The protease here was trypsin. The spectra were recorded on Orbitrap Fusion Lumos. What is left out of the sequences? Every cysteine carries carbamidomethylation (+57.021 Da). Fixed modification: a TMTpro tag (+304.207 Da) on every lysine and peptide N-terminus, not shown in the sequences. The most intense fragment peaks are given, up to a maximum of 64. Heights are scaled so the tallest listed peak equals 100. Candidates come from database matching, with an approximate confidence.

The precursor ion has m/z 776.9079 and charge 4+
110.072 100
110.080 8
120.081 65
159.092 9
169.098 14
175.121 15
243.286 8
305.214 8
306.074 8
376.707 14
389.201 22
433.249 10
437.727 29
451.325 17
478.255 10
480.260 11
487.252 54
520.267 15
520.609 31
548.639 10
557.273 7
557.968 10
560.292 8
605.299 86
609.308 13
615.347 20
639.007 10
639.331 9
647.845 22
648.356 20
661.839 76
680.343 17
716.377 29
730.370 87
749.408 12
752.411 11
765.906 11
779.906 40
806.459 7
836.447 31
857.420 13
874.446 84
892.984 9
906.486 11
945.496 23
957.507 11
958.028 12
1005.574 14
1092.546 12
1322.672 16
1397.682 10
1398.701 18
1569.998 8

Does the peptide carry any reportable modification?
No modification to report.

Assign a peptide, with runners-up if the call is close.
YFHLNDDLHVLIEVFAPPAEAYAR
Conf.: 90%

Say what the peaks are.
110.07  imm H
120.08  imm F
169.10  int AP
175.12  y1
305.21  intact tag
376.71  b3²⁺
389.20  y7²⁺
433.25  b4²⁺
437.73  y8²⁺
480.26  y4
487.25  b9³⁺
520.27  b10³⁺
557.97  b11³⁺
605.30  b7²⁺
609.31  y5
615.35  b2
661.84  b8²⁺
680.34  y6
730.37  b9²⁺
752.41  b3
779.91  b10²⁺
836.45  b11²⁺
857.42  y8-NH3
874.45  y8
892.98  b12²⁺
945.50  y9
957.51  b13²⁺
1092.55  y10
1322.67  b8

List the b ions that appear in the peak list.
b2, b3, b4, b7, b8, b9, b10, b11, b12 and b13.

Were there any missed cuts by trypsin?
Zero missed sites.